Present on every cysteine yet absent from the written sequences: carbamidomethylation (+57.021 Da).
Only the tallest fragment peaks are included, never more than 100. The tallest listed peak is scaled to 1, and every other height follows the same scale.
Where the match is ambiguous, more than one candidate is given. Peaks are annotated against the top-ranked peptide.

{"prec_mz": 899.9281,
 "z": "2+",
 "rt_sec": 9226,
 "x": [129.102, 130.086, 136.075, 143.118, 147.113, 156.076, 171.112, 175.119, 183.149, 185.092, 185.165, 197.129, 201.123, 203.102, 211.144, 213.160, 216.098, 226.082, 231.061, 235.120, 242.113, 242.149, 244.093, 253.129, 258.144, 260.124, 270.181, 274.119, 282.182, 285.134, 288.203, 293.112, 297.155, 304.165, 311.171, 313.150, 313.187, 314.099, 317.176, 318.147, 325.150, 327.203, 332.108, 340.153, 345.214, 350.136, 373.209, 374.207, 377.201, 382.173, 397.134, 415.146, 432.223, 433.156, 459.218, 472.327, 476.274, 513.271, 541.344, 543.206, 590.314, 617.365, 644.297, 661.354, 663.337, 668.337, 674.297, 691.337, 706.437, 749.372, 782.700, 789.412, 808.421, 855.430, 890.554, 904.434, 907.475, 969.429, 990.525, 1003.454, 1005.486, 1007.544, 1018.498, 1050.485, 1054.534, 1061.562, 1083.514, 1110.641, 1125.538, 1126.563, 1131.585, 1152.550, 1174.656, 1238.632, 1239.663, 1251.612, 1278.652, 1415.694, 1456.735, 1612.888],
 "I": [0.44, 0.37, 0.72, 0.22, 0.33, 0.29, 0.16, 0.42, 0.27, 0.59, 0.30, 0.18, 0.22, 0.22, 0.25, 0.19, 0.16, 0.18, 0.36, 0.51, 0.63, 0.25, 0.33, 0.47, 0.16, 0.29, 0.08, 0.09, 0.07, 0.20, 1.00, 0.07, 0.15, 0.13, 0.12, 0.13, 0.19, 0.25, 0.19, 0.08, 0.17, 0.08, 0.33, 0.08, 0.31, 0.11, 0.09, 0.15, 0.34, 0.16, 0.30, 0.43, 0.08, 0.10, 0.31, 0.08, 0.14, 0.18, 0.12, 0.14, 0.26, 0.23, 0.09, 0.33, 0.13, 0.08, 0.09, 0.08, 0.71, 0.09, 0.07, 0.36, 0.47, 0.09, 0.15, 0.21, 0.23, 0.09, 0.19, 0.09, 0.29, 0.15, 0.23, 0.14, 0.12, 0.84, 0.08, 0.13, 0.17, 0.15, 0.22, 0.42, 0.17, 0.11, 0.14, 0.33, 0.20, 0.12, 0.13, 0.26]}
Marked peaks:
- y1, 147.113
- y3, 377.201
- y4, 476.274
- y5, 590.314
- y6, 661.354
- y7, 808.421
- y8, 907.475
- y9, 1054.534
- y11, 1238.632
- b2, 231.061
- b3, 332.108
- b4, 433.156
- b6, 674.297
- y1-H2O, 129.102
- y1-NH3, 130.086
- y2-H2O, 258.144
- y9-CH4SO, 990.525
- y10-CH4SO, 1061.562
- b3-H2O, 314.099
- b4-H2O, 415.146
- b5-H2O, 543.206
Sequences that fit: {"DDTTQIAM(+15.99)VFANVTEK": 0.99}
Modified residues: oxidation on M8
Chemical formula: C76H123N19O29S
Precursor error: -2.1 ppm
Matched intensity: 26%
Backbone bonds with an ion: 13 of 15
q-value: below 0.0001
Protein's organism: Schistosoma mansoni
Residues the ladder does not order: T14-E15

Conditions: Sample source (organism): Schistosoma mansoni. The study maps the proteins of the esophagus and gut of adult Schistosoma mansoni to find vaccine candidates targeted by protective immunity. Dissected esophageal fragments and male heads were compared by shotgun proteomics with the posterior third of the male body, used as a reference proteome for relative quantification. Sample details: material: male posterior third (back end); time: adult, 45 days after mouse infection; sex: male. The protease here was trypsin.